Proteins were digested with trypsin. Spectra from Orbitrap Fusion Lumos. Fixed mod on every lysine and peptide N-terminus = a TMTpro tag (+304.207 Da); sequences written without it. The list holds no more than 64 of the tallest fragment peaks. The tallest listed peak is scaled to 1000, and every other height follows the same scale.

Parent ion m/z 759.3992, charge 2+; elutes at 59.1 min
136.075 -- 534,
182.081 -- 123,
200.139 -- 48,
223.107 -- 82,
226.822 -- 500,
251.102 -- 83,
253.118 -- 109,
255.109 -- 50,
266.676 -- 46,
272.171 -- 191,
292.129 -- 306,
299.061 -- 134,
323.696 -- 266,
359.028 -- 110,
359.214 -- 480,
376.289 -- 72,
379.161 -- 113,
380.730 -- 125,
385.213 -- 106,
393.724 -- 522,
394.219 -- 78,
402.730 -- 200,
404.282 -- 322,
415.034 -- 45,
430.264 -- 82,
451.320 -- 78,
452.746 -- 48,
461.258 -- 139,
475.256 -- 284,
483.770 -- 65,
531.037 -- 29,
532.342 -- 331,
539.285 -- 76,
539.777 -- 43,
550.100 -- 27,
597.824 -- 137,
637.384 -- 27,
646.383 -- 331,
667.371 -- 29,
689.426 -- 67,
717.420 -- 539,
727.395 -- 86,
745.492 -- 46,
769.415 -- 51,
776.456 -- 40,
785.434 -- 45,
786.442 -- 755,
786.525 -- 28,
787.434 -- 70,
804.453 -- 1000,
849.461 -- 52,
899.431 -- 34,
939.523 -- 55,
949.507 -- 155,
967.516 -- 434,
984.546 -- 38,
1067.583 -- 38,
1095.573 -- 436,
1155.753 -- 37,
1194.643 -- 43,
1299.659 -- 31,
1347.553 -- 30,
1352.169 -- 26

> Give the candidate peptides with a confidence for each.
1. VQNASYQVAAY - 0.99

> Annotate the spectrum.
* 182.081 = y1
* 253.118 = y2
* 404.282 = b1
* 532.342 = b2
* 646.383 = b3
* 717.420 = b4
* 804.453 = b5
* 967.516 = b6
* 1095.573 = b7
* 1194.643 = b8
* 786.442 = b5-H2O
* 787.434 = b5-NH3
* 949.507 = b6-H2O
* 376.289 = a1
* 689.426 = a4
* 776.456 = a5
* 939.523 = a6
* 1067.583 = a7
* 223.107 = int. SY-CO
* 251.102 = int. SY
* 292.129 = int. YQ
* 379.161 = int. SYQ
* 136.075 = imm. Y

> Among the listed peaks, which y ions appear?
y1 and y2.